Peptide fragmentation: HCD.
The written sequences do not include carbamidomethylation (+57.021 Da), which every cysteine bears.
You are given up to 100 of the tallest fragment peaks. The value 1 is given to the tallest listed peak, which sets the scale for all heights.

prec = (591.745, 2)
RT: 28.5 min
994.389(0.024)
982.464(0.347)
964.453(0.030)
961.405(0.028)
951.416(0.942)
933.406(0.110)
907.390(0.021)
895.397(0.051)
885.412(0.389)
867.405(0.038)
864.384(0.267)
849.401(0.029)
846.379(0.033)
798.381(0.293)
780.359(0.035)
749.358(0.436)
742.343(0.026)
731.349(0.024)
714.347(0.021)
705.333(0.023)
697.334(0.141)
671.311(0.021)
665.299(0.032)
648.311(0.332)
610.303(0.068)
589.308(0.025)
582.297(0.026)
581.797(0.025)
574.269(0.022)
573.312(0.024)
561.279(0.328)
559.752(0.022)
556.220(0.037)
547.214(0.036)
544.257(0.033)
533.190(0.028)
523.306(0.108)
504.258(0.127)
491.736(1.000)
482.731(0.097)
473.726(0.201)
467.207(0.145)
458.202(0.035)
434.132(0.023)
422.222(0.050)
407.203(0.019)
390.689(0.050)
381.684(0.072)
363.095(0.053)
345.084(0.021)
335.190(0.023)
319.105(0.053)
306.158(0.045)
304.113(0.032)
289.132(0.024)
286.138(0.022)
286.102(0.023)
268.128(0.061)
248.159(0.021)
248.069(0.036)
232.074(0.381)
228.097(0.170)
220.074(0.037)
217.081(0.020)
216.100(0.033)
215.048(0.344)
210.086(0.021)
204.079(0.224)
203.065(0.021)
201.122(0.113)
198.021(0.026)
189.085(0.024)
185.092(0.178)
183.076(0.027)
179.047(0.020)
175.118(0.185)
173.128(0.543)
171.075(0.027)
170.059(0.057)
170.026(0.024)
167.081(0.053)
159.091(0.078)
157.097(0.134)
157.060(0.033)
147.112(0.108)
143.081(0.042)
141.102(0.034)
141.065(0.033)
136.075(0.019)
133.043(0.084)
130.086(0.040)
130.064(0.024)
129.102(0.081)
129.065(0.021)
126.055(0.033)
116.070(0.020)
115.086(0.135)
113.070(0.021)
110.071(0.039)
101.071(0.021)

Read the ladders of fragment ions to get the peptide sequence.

The precursor ion at m/z 591.745 carries charge 2+, so its neutral mass is 1181.475 Da.

Reading the y ions from the C-terminus, with water plus a proton (19.018) as the start:
y1 175.118: +156.100 = R
y2 306.158: +131.040 = M
y3 407.203: +101.045 = T
y4 504.258: +97.055 = P
y5 561.279: +57.021 = G
y6 648.311: +87.032 = S
y7 749.358: +101.047 = T
y8 864.384: +115.026 = D
y9 951.416: +87.032 = S
Mass difference, last y ion to MH+: 231.07 = a gap that may be A + C(+57.02) (this step gives no order)

Stepping through the b ions from the N-terminus, beginning from a proton (1.007):
b2 232.074: +231.067 = a gap that may be A + C(+57.02) (this step gives no order)
b3 319.105: +87.031 = S
b4 434.132: +115.027 = D

So far the sequence reads [231.067 Da]SDTSGPTMR, with masses in place of the unread parts.

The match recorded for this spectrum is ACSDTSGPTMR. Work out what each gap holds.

AC(cam) weighs 231.068, for the gap of 231.067.
The peptide's calculated mass is 1181.481 Da.

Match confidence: 0.99
Fragment ions:
immonium C(cam) 133.043
y(1) 175.118
a(2) 204.079
b(2) 232.074
int. SDT-H2O 286.102
y(2)-NH3 289.132
int. SDT 304.113
y(2) 306.158
b(3) 319.105
int. CSD-H2O 345.084
int. CSD 363.095
y(3) 407.203
b(4) 434.132
y(9)-H2O^2 467.207
y(4) 504.258
y(5)-NH3 544.257
y(5) 561.279
y(6) 648.311
y(7)-H2O 731.349
y(7) 749.358
y(8)-H2O 846.379
y(8) 864.384
y(9)-H2O 933.406
y(9) 951.416